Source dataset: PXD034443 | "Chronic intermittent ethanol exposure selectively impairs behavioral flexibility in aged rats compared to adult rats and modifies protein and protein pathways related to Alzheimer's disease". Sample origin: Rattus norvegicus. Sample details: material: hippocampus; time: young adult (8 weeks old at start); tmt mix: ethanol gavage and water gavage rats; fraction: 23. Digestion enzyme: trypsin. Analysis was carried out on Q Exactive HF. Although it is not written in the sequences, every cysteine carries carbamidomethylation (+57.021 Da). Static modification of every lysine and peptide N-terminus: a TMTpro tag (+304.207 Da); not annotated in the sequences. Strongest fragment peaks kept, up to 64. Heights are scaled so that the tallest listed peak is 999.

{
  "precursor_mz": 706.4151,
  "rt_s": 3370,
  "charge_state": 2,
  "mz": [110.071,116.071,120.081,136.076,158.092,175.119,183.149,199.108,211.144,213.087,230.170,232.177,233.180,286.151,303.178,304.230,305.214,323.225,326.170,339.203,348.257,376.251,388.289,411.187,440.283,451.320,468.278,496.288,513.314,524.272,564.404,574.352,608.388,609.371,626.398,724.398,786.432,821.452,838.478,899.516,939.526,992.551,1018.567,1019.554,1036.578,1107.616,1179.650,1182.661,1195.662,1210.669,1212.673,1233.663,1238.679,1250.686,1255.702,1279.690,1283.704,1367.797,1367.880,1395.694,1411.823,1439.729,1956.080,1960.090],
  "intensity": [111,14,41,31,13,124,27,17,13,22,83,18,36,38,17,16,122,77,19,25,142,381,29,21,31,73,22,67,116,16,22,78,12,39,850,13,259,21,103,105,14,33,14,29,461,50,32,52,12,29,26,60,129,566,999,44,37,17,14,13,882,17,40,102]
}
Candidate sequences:
#1 APTPDLPIQR (confidence 0.99)
Formula: C57[13C]7H107N15[15N]2O18
Monoisotopic mass: 1410.8156 Da
Precursor mass error: +0.1 ppm
Explained intensity: 58%
Precursor neutral mass: 1410.816 Da
Order taken from the database: P4-D5, P7-I8
Annotated peaks: 1411.82 (precursor), 626.40 (y5), 1036.58 (y9), 376.25 (b1), 786.43 (b5), 348.26 (a1), 175.12 (y1), 305.21 (tag ion), 513.31 (y4), 899.52 (b6), 838.48 (y7), 574.35 (b3), 496.29 (y4-17), 609.37 (y5-17), 286.15 (y2-17), 1019.55 (y9-17), 183.15 (internal LP-28), 339.20 (internal PIQ), 213.09 (internal PD), 821.45 (y7-17), 411.19 (internal PTPD), 326.17 (internal PDL), 199.11 (internal PT), 303.18 (y2), 524.27 (internal PTPDL), 939.53 (y8), 1018.57 (y9-18), 211.14 (internal LP), 158.09 (y1-17), 724.40 (y6-17)